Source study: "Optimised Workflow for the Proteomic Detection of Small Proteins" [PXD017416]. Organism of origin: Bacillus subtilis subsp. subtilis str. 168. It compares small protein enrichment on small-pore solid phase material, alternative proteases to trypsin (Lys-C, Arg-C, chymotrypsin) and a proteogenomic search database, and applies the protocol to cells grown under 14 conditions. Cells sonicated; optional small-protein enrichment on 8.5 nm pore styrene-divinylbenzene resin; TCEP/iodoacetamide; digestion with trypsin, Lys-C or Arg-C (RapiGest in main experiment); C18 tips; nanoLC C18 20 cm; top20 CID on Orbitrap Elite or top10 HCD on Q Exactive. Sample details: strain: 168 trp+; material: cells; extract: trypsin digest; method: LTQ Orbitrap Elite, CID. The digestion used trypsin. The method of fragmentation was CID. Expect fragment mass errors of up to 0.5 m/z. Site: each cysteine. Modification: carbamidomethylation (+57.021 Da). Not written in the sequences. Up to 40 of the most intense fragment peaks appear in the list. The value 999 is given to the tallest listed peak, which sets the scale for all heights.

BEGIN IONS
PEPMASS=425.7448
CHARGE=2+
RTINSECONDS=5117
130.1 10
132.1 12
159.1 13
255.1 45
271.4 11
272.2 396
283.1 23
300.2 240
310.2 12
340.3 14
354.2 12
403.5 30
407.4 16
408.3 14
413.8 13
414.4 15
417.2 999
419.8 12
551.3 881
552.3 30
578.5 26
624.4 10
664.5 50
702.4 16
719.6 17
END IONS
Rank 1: WIGSFLK
Estimated probability: 90%
Chemical formula: C43H63N9O9
Error: +0.2 ppm
Explained intensity: 90%
Bonds covered: 2 of 6
Protein match: 1-acyl-sn-glycerol-3-phosphate acyltransferase (plsC, O07584)
Taxon: Bacillus subtilis
Order not shown by the fragments: G3-K7
Fragment matches: p-H2O^2 = 417.2, y5 = 551.3, a2 = 272.2, b2 = 300.2, y6 = 664.5, y5 M+1 = 552.3, b2-NH3 = 283.1